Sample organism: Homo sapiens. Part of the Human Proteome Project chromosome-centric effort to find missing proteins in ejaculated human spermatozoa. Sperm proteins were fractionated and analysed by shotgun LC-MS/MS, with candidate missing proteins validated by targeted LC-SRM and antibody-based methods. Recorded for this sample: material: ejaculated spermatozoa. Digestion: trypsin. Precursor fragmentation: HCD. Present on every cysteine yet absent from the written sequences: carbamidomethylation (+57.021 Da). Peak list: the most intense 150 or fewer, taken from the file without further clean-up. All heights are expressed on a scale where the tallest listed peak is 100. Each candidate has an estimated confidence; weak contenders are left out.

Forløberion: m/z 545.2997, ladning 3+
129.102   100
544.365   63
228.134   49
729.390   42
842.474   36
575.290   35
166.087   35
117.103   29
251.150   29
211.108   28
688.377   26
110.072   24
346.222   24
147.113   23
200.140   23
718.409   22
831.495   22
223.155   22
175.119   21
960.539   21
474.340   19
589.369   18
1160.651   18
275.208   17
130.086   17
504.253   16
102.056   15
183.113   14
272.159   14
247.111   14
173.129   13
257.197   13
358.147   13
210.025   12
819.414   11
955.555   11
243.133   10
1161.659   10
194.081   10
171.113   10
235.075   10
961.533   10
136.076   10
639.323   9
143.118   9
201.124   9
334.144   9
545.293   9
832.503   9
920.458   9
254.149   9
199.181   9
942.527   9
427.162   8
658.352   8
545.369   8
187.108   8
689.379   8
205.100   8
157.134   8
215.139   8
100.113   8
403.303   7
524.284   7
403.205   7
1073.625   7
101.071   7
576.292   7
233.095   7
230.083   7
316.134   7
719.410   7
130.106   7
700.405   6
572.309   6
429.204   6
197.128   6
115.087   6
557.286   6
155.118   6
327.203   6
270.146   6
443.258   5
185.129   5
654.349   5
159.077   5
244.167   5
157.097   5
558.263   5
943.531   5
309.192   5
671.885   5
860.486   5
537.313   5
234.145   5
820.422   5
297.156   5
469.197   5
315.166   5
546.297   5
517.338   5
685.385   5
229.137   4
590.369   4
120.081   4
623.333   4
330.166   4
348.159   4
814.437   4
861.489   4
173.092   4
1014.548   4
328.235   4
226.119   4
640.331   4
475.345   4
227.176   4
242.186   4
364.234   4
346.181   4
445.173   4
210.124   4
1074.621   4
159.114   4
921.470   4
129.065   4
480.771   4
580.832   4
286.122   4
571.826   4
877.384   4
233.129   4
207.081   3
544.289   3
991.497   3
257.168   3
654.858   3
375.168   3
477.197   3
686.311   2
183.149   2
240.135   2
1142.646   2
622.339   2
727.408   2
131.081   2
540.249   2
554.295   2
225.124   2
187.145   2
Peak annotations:
- y1 +K, 147.113
- y2 +K, 275.208
- y3 +K, 403.303
- y4 +A, 474.340
- y5 +D, 589.369
- y6 +E, 718.409
- y7 +L, 831.495
- y8 +E, 960.539
- y8++, 480.771
- y9 +L, 1073.625
- y9++, 537.313
- y10 +S, 1160.651
- y10++, 580.832
- y11++ +M[Oxidation], 654.349
- b2 +VQ, 228.134
- b3 +V, 327.203
- y1-H2O, 129.102
- y1-NH3, 130.086
- y2-H2O, 257.197
- y6-H2O, 700.405
- y8-H2O, 942.527
- y10-H2O, 1142.646
- y10-H2O++, 571.826
- b2-H2O, 210.124
- b2-NH3, 211.108
- b3-H2O, 309.192
- a2, 200.140
- internal DAK, 315.166
- internal VM[Oxidation]S-H2O, 316.134
- internal AKK, 328.235
- internal SLE, 330.166
- internal VM[Oxidation]S, 334.144
- internal M[Oxidation]SL, 348.159
- internal QVM[Oxidation], 375.168
- imm. Q, 101.071
- imm. E, 102.056
- y1-H2O iso1, 130.106
- b2 iso1, 229.137
- y4 iso1, 475.345
- y5 iso1, 590.369
- y6 iso1, 719.410
- y7 iso1, 832.503
- y8-H2O iso1, 943.531
- y9 iso1, 1074.621
- y10 iso1, 1161.659
Top candidate: VQVM[Oxidation]SLELEDAKKK [99%]
Molecular formula: C70H124N18O24S
Theoretical neutral mass: 1632.8757 Da
Explained intensity: 37%
Protein: Dynein axonemal heavy chain 2 (DNAH2, Q9P225)
Residues: 3021-3034
Precursor neutral mass: 1632.877 Da
Likely interfering peptide: VATMLATGGNR/2 at m/z 545.79, with b2 171.113, y1 175.119, b3 272.159, y3 346.181, y4 403.205, y5 504.253, y6 575.290, y7 688.377, y8 819.414, y9 920.458, y10 991.497